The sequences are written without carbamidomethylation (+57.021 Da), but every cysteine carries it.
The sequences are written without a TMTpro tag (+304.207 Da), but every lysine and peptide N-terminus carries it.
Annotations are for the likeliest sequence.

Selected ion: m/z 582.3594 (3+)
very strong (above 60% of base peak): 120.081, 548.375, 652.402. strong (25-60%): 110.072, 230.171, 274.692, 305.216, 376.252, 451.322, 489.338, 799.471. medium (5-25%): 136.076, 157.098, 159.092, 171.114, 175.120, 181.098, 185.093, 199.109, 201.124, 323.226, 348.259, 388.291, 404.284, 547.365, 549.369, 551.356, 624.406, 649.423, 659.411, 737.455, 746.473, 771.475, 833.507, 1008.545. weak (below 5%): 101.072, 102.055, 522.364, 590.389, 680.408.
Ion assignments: 548.38 y2 | 652.40 b3 | 120.08 immonium F | 799.47 b4 | 489.34 b2 | 451.32 y1 | 274.69 y2++ | 305.22 cleaved tag | 376.25 b1 | 171.11 int PT-CO | 136.08 immonium Y | 771.48 a4 | 624.41 a3 | 746.47 y4 | 199.11 int PT | 185.09 int SP | 157.10 int SP-CO | 181.10 int PT-H2O | 649.42 y3 | 348.26 a1 | 833.51 y5 | 201.12 int IS
Top hit: ALYFISPTPK 99%
PTMs: only the fixed ones | Precursor mass error: +8.2 ppm | Intensity explained: 79% | Bond coverage: 9 of 9 | Neutral mass: 1744.056 Da

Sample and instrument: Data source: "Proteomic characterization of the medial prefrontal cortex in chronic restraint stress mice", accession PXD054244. Biological source: Mus musculus. Sample conditions: material: medial prefrontal cortex. Digestion: trypsin. Source instrument: Orbitrap Fusion Lumos.